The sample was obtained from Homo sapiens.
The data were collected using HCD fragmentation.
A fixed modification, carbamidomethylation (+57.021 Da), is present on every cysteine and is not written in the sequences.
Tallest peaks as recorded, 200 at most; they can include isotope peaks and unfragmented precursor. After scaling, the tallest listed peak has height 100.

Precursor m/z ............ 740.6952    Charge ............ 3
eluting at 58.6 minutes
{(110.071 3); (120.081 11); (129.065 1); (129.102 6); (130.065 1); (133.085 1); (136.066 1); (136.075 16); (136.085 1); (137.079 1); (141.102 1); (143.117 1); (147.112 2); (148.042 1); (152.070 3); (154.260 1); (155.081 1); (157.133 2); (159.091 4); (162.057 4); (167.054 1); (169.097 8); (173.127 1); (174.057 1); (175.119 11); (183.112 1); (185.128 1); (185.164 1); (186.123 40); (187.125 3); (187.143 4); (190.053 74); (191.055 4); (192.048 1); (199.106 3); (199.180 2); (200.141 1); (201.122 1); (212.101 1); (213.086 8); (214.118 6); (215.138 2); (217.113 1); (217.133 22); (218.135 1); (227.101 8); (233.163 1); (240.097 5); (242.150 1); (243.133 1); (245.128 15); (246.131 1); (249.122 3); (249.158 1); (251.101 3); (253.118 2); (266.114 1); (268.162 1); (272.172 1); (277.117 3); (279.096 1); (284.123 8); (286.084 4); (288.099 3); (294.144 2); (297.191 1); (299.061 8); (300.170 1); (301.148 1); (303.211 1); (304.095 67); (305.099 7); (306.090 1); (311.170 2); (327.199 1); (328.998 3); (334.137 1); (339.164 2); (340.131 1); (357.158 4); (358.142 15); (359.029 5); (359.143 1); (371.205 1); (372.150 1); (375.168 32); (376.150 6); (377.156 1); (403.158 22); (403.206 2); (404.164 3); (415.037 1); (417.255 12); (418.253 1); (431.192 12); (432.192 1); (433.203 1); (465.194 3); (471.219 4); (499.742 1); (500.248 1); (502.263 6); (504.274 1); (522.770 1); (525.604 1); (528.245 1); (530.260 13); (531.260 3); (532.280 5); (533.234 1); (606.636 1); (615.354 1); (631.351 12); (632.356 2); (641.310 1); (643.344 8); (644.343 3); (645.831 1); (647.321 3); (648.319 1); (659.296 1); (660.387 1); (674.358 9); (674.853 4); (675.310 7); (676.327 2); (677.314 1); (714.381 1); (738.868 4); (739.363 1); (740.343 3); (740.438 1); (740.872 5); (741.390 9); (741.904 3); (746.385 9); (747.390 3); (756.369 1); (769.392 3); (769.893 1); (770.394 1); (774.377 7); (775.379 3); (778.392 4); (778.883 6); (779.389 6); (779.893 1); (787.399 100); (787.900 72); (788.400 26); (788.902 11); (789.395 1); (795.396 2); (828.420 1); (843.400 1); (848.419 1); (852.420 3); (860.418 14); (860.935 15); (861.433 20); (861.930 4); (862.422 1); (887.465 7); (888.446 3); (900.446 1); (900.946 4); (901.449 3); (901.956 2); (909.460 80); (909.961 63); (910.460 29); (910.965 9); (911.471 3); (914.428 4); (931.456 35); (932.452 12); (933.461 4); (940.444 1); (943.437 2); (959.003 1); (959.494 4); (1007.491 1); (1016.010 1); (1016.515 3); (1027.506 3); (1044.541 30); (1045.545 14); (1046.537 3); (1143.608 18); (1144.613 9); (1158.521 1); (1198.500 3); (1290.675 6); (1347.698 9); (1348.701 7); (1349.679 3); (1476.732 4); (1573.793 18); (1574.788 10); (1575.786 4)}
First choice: [+42.0106]-M[+15.9949]NVPFPEGFVIANDVDNKR, 0.99
Theoretical neutral mass: 2219.0681 Da; Explained intensity: 78%; Source protein: RNA cytosine C(5)-methyltransferase NSUN2 (NSUN2, Q08J23); Residues: 202-220; Species: Homo sapiens
Explained peaks:
| m/z | ion |
|---|---|
| 120.081 | Imm-F |
| 157.133 | internal-IA-CO |
| 162.057 | a1+ |
| 175.119 | y1+ |
| 185.128 | internal-IA |
| 186.123 | internal-NV-CO |
| 187.125 | internal-NV-CO 13C |
| 190.053 | b1+ |
| 191.055 | b1+ 13C |
| 199.106 | internal-PE-CO |
| 214.118 | internal-NV |
| 217.133 | internal-PF-CO |
| 218.135 | internal-PF-CO 13C |
| 227.101 | internal-PE |
| 240.097 | b2-CH4SO+ |
| 245.128 | internal-PF |
| 246.131 | internal-PF 13C |
| 266.114 | internal-PEG-H2O |
| 284.123 | internal-PEG |
| 286.084 | b2-H2O+ |
| 303.211 | y2+ |
| 304.095 | b2+ |
| 305.099 | b2+ 13C |
| 311.170 | internal-NVP |
| 334.137 | internal-EGF |
| 339.164 | b3-CH4SO+ |
| 375.168 | a3+ |
| 417.255 | y3+ |
| 431.192 | internal-FPEG |
| 432.192 | internal-FPEG 13C |
| 471.219 | internal-PFPE |
| 522.770 | y9++ |
| 528.245 | internal-PFPEG |
| 530.260 | internal-PEGFV |
| 531.260 | internal-PEGFV 13C |
| 532.280 | y4+ |
| 631.351 | y5+ |
| 632.356 | y5+ 13C |
| 643.344 | internal-PEGFVI |
| 644.343 | internal-PEGFVI 13C |
| 674.358 | y12++ |
| 675.310 | internal-PFPEGF |
| 738.868 | y13++ |
| 778.392 | y14-H2O++ |
| 778.883 | y14-NH3++ |
| 779.389 | y14-NH3++ 13C |
| 779.893 | y14-NH3++ 13C2 |
| 787.399 | y14++ |
| 787.900 | y14++ 13C |
| 788.400 | y14++ 13C2 |
| 788.902 | y14++ 13C3 |
| 843.400 | y7-NH3+ |
| 852.420 | y15-NH3++ |
| 860.418 | y7+ |
| 860.935 | y15++ |
| 861.433 | y15++ 13C |
| 861.930 | y15++ 13C2 |
| 900.446 | y16-H2O++ |
| 900.946 | y16-NH3++ |
| 901.449 | y16-NH3++ 13C |
| 901.956 | y16-NH3++ 13C2 |
| 909.460 | y16++ |
| 909.961 | y16++ 13C |
| 910.460 | y16++ 13C2 |
| 910.965 | y16++ 13C3 |
| 914.428 | y8-NH3+ |
| 931.456 | y8+ |
| 932.452 | y8+ 13C |
| 933.461 | y8+ 13C2 |
| 1016.010 | y18++ |
| 1016.515 | y18++ 13C |
| 1027.506 | y9-NH3+ |
| 1044.541 | y9+ |
| 1045.545 | y9+ 13C |
| 1143.608 | y10+ |
| 1144.613 | y10+ 13C |
| 1158.521 | b10-H2O+ |
| 1290.675 | y11+ |
| 1347.698 | y12+ |
| 1348.701 | y12+ 13C |
| 1476.732 | y13+ |
| 1573.793 | y14+ |
| 1574.788 | y14+ 13C |
| 1575.786 | y14+ 13C2 |